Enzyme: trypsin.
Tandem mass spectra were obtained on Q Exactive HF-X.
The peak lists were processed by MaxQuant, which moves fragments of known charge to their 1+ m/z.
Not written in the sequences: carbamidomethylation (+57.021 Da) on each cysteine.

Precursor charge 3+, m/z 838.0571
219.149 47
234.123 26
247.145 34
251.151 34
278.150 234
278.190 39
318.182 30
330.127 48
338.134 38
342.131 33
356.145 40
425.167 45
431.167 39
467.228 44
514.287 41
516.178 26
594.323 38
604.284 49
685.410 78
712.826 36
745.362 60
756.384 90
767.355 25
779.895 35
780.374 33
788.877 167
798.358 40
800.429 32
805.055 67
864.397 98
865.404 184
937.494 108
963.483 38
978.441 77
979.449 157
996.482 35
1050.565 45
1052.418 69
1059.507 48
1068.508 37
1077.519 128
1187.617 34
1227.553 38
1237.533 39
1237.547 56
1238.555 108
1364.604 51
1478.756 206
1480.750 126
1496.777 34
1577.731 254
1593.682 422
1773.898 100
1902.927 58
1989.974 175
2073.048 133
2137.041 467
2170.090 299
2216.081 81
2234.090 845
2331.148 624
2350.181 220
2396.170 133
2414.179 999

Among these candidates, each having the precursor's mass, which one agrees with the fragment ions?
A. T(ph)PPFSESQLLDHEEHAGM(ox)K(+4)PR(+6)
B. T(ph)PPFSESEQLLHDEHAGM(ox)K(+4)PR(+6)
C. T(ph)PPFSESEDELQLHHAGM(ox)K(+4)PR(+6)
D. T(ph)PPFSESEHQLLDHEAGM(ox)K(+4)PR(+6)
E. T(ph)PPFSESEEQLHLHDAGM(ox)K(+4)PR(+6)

T(ph)PPFSESEEQLHLHDAGM(ox)K(+4)PR(+6), listed as E. Matched fragment ions of the b and y series: 9 for A, 8 for B, 8 for C, 8 for D and 12 for E.

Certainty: 0.95
Annotation: 2234.090 (y19) | 2331.148 (y20) | 2137.041 (y18) | 2170.090 (y19-CH4SO) | 278.150 (b3-H3PO4) | 865.404 (b15-H3PO4 2+) | 1989.974 (y17) | 2073.048 (y18-CH4SO) | 937.494 (y8) | 1773.898 (y15) | 2216.081 (y19-H2O) | 685.410 (y6) | 1902.927 (y16) | 1364.604 (b12-H3PO4) | 1050.565 (y9) | 278.190 (y2) | 1227.553 (b11-H3PO4) | 594.323 (y10 2+) | 251.151 (internal LH) | 800.429 (y7)